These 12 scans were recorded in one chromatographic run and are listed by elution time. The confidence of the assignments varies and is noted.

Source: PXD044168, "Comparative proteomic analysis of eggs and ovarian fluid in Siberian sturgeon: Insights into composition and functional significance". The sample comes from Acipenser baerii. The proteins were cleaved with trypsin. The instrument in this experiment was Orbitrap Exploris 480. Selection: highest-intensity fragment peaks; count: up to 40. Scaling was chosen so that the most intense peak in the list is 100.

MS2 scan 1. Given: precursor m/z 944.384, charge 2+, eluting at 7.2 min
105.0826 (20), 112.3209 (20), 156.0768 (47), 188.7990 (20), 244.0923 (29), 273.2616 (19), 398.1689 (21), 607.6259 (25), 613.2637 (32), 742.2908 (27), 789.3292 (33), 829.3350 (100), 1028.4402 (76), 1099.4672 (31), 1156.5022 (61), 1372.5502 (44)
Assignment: GSGADQSEGAAQSEEAEQH
Reliability: good
Modifications: none; From protein: Uncharacterized protein (EOD39_20052, A0A444UWJ7); Observed mass: 1886.753 Da
Assignments:
m/z 156.0768: y1
m/z 244.0923: int DQ
m/z 613.2637: y5
m/z 742.2908: y6
m/z 829.3350: y7
m/z 1028.4402: y9
m/z 1099.4672: y10
m/z 1156.5022: y11
m/z 1372.5502: y13

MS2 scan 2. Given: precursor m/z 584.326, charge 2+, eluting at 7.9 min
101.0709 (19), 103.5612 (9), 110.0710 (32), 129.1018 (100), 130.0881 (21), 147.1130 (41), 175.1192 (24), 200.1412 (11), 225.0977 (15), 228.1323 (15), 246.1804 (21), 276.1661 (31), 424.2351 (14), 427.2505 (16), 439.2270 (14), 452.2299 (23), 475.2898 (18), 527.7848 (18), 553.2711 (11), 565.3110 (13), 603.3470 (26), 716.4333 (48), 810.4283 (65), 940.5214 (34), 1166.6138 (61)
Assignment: LNSHIQTQVK
Reliability: firm
Modifications: none; From protein: Vitellogenin (EOD39_12989, A0A662YPP2); Observed mass: 1166.637 Da
Assignments:
m/z 101.0709: imm. Q
m/z 110.0710: imm. H
m/z 129.1018: y1-H2O
m/z 130.0881: y1-NH3
m/z 147.1130: y1
m/z 200.1412: a2
m/z 225.0977: int SH
m/z 228.1323: b2
m/z 246.1804: y2
m/z 427.2505: y7++
m/z 452.2299: b4
m/z 475.2898: y4
m/z 527.7848: y9++
m/z 565.3110: b5
m/z 603.3470: y5
m/z 716.4333: y6
m/z 940.5214: y8

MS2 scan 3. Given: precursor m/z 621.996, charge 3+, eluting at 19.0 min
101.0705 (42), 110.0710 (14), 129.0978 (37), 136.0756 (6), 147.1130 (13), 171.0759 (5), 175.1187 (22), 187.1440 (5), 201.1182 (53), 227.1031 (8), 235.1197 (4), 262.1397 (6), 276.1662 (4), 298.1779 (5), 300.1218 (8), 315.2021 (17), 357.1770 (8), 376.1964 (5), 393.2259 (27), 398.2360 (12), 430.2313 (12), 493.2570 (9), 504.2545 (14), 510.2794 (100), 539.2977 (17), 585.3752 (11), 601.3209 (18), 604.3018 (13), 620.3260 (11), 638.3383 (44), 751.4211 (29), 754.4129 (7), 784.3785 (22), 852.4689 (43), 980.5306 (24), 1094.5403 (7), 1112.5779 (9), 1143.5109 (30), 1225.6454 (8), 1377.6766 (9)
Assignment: DLQKPDSVQTLQPHTR as its M+1 isotope
Reliability: firm
Modifications: none; Observed mass: 1862.966 Da (M+1 peak)
Assignments:
m/z 101.0705: imm. Q
m/z 110.0710: imm. H
m/z 175.1187: y1
m/z 235.1197: int PH
m/z 276.1662: y2
m/z 300.1218: int PDS
m/z 357.1770: b3
m/z 493.2570: y4-NH3
m/z 510.2794: y4
m/z 620.3260: y5-H2O
m/z 638.3383: y5
m/z 751.4211: y6
m/z 784.3785: b7
m/z 852.4689: y7
m/z 980.5306: y8
m/z 1094.5403: b10-H2O
m/z 1225.6454: b11

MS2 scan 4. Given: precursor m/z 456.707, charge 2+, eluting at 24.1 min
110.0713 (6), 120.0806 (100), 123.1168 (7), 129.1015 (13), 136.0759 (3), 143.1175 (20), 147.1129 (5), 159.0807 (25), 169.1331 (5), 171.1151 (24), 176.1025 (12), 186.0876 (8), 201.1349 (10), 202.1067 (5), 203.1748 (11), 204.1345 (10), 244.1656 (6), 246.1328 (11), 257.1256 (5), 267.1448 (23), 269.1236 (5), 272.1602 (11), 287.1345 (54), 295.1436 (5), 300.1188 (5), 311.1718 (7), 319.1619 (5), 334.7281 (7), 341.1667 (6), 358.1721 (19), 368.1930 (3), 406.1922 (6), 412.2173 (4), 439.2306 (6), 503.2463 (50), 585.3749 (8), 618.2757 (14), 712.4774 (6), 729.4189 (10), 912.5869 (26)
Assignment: FFDPSN[Deamidated]GK
Reliability: firm
Modifications: deamidation on N6; Observed mass: 911.399 Da
Assignments:
m/z 120.0806: imm. F
m/z 129.1015: y1-H2O
m/z 147.1129: y1
m/z 204.1345: y2
m/z 295.1436: b2
m/z 300.1188: int DPS
m/z 319.1619: y3
m/z 406.1922: y4
m/z 503.2463: y5
m/z 618.2757: y6

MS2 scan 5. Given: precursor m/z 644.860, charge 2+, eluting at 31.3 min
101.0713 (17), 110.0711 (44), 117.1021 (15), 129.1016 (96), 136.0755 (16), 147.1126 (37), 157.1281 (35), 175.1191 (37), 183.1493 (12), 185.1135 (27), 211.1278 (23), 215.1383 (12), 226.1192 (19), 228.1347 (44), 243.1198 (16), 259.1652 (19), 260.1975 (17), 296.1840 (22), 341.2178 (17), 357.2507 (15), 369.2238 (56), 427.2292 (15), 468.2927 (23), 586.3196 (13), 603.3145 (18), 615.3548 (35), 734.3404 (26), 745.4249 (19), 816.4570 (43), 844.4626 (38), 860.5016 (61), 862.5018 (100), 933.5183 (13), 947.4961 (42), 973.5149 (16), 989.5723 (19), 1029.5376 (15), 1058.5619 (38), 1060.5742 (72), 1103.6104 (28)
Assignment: VQLMAAELKER as its M+1 isotope
Reliability: firm
Modifications: none; From protein: Vitellogenin (EOD39_12989, A0A662YPP2); Observed mass: 1287.705 Da (M+1 peak)
Assignments:
m/z 101.0713: imm. Q
m/z 175.1191: y1
m/z 228.1347: b2
m/z 341.2178: b3
m/z 745.4249: y6
m/z 816.4570: y7
m/z 947.4961: y8
m/z 1060.5742: y9

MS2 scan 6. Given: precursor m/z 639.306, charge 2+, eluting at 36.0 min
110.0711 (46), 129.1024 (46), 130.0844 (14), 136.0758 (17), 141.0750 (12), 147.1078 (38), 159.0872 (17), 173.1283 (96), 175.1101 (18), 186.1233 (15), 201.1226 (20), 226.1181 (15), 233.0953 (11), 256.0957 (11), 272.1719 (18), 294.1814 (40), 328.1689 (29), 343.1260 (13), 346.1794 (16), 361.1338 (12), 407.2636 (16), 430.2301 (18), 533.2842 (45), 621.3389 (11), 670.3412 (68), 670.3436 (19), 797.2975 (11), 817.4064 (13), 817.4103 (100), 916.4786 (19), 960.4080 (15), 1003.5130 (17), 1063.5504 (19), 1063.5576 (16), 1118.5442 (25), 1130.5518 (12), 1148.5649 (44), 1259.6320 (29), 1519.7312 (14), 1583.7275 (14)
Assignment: GTDSVFHFNPR as its M+1 isotope
Reliability: firm
Modifications: none; Observed mass: 1276.597 Da (M+1 peak)
Assignments:
m/z 110.0711: imm. H
m/z 256.0957: b3-H2O
m/z 272.1719: y2
m/z 343.1260: b4-H2O
m/z 361.1338: b4
m/z 533.2842: y4
m/z 670.3412: y5
m/z 817.4103: y6
m/z 916.4786: y7
m/z 1003.5130: y8
m/z 1118.5442: y9

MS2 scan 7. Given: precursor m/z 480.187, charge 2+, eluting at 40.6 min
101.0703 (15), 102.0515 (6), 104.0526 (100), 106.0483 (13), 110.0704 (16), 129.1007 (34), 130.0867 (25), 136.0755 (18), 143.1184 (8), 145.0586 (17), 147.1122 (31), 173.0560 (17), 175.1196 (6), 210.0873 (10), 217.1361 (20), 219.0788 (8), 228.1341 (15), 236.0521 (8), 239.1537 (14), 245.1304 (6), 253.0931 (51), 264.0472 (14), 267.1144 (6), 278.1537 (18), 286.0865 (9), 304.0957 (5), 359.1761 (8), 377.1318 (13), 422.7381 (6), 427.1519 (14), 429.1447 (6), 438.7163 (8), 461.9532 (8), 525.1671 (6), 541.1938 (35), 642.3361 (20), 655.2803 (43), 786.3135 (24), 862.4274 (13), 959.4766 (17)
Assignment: GDMINC[Methylthio]MK as its M+2 isotope
Reliability: good
Modifications: methylthio (MMTS) blocking on C6; From protein: Serum albumin 2 (EOD39_11471, A0A662YVA5); Observed mass: 958.359 Da (M+2 peak)
Assignments:
m/z 104.0526: imm. M
m/z 129.1007: y1-H2O
m/z 130.0867: y1-NH3
m/z 145.0586: a2
m/z 147.1122: y1
m/z 173.0560: b2
m/z 278.1537: y2
m/z 286.0865: b3-H2O
m/z 304.0957: b3
m/z 359.1761: int MIN
m/z 377.1318: int INC[Methylthio]
m/z 427.1519: y3
m/z 541.1938: y4

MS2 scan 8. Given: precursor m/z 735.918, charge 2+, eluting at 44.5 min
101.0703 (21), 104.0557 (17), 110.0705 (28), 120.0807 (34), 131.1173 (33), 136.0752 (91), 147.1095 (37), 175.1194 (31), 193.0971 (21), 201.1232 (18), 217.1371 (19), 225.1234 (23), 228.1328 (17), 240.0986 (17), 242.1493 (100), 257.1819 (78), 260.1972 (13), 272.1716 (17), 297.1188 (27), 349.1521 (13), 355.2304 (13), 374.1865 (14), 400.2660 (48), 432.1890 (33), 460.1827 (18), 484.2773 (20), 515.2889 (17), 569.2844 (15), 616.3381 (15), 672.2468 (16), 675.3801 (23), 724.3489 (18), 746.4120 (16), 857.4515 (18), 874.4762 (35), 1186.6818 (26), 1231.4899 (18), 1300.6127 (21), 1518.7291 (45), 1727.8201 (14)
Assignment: LQIEIQAGAK[Carbamyl]AASK
Reliability: speculative
Lower-ranked matches: LQIEIQAGAKAASK[Carbamyl], speculative
Observed mass: 1469.821 Da
Assignments, assuming the first:
m/z 101.0703: imm. Q
m/z 225.1234: b2-NH3
m/z 242.1493: b2
m/z 355.2304: b3
m/z 484.2773: b4
m/z 675.3801: y7
m/z 746.4120: y8
m/z 857.4515: y9-NH3
m/z 874.4762: y9

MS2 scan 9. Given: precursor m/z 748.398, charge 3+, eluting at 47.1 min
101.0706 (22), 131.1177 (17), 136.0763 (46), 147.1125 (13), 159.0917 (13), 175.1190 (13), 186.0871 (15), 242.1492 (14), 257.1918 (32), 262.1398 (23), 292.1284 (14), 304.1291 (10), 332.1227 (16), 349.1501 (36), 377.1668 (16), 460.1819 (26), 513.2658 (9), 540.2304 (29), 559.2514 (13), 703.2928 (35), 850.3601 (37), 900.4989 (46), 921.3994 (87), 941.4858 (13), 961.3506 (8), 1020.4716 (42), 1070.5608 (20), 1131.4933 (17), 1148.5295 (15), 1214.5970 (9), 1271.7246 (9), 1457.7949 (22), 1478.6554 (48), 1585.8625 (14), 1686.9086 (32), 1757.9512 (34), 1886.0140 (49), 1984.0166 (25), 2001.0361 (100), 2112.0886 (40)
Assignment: LQDGAATQWSKPLLAAEMRR as its M+1 isotope
Reliability: good
Modifications: none; From protein: Guanylate cyclase (EOD39_8564, A0A662YZ26); Observed mass: 2242.172 Da (M+1 peak)
Assignments:
m/z 101.0706: imm. Q
m/z 159.0917: imm. W
m/z 175.1190: y1
m/z 242.1492: b2
m/z 1271.7246: y11
m/z 1457.7949: y12
m/z 1585.8625: y13
m/z 1686.9086: y14
m/z 1757.9512: y15
m/z 1886.0140: y17
m/z 1984.0166: y18-NH3
m/z 2001.0361: y18

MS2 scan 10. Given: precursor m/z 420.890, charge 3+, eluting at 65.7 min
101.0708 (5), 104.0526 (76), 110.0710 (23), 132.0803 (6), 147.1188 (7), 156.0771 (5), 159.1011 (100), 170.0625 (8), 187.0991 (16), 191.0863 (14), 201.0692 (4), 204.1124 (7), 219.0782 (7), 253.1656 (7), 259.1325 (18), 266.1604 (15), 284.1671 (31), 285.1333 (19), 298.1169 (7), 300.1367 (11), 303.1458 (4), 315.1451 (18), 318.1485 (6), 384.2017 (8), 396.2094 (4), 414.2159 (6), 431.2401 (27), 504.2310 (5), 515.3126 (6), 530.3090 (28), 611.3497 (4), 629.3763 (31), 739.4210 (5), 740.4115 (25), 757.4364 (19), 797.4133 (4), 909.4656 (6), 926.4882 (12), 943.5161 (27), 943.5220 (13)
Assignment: MSVWQVVFHK
Reliability: firm
Modifications: none; Observed mass: 1259.648 Da
Assignments:
m/z 101.0708: imm. Q
m/z 104.0526: imm. M
m/z 110.0710: imm. H
m/z 191.0863: a2
m/z 201.0692: b2-H2O
m/z 219.0782: b2
m/z 266.1604: y2-H2O
m/z 285.1333: int FH
m/z 300.1367: b3-H2O
m/z 315.1451: int WQ
m/z 318.1485: b3
m/z 384.2017: int VFH
m/z 414.2159: y3-NH3
m/z 431.2401: y3
m/z 504.2310: b4
m/z 530.3090: y4
m/z 629.3763: y5
m/z 740.4115: y6-NH3
m/z 757.4364: y6
m/z 926.4882: y7-NH3
m/z 943.5161: y7

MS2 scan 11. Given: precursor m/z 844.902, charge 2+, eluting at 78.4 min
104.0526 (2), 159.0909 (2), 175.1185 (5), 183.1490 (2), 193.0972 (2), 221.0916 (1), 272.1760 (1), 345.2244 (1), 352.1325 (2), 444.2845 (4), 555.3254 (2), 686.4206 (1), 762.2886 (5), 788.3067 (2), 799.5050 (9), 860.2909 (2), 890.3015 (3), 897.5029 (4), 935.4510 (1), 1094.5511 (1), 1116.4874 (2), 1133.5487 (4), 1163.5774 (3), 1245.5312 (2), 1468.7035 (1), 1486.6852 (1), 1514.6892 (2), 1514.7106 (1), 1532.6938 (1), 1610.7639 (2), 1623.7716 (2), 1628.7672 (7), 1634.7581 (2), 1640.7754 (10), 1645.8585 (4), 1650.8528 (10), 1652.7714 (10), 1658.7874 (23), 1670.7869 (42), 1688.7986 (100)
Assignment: GYMVGSAADLLEVGLR + a calcium ion in place of two protons (+37.947 Da) (site open)
Reliability: fair
Observed mass: 1687.789 Da
Assignments:
m/z 104.0526: imm. M
m/z 175.1185: y1
m/z 193.0972: a2
m/z 221.0916: b2
m/z 345.2244: y3
m/z 352.1325: b3
m/z 555.3254: y5-H2O
m/z 686.4206: y6
m/z 799.5050: y7
m/z 890.3015: b9
m/z 935.4510: y8-NH3
m/z 1094.5511: y10
m/z 1163.5774: y11-H2O
m/z 1468.7035: y14
m/z 1486.6852: a15
m/z 1514.6892: b15
m/z 1688.7986: parent

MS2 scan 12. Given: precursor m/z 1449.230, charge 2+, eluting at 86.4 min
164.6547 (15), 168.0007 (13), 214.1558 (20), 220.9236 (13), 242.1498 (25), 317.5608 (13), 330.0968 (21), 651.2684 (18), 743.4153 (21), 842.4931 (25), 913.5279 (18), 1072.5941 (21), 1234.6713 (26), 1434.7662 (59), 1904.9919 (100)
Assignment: QIVPTC[Methylthio]VGFPMEISLYSAAVAAAAANVR as its M+2 isotope
Reliability: good
Modifications: methylthio (MMTS) blocking on C6; From protein: Vitellogenin (EOD39_12989, A0A662YPP2); Observed mass: 2896.445 Da (M+2 peak)
Assignments:
m/z 214.1558: a2
m/z 242.1498: b2
m/z 651.2684: int PTC[Methylthio]VGF
m/z 743.4153: y8
m/z 842.4931: y9
m/z 913.5279: y10
m/z 1234.6713: y13
m/z 1434.7662: y15
m/z 1904.9919: y19